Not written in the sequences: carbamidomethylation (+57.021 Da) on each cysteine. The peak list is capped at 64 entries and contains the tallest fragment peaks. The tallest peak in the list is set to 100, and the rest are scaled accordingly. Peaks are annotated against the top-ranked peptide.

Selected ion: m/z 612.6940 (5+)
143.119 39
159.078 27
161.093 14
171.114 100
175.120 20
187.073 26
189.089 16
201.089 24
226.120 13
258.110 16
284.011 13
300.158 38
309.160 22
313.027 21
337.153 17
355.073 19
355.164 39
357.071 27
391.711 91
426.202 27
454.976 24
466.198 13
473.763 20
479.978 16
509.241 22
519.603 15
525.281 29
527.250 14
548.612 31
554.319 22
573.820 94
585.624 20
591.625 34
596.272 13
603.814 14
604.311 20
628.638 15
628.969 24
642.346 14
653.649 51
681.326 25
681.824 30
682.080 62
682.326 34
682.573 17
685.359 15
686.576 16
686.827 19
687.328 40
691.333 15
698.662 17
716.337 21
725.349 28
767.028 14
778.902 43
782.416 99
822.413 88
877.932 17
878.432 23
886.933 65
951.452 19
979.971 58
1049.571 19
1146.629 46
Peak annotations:
175.120: y_1
554.319: y_4
685.359: y_5
782.416: y_6
391.711: y_6^2
1049.571: y_9
1146.629: y_10
573.820: y_10^2
642.346: y_11^2
778.902: y_14^2
519.603: y_14^3
822.413: y_15^2
548.612: y_15^3
886.933: y_16^2
591.625: y_16^3
951.452: y_17^2
979.971: y_18^2
653.649: y_18^3
687.328: y_19^3
716.337: y_20^3
171.114: b_2
300.158: b_3
725.349: b_8
877.932: y_16-H2O^2
878.432: y_16-NH3^2
143.119: a_2
159.078: internal TG
161.093: internal TS-CO
187.073: internal GE
189.089: internal TS
201.089: internal AE
226.120: internal PGA
258.110: internal GAE
355.164: internal AEPG
426.202: internal PGAEA
527.250: internal PGAEAT
Plausible peptides:
#1 VAEPGAEATSSTGEESGSEHPPAVPMHNKR (secure)
Mods: none; Elemental formula: C126H199N39O48S; Calculated mass: 3058.4050 Da; Error: +9.3 ppm; Intensity explained: 69%; Cleavages seen: 17 of 29; Protein: Ribosomal RNA processing protein 1 homolog B (RRP1B, Q14684)

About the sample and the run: Biological source: Homo sapiens. Peptides were generated by digestion with trypsin. Precursors were fragmented using HCD.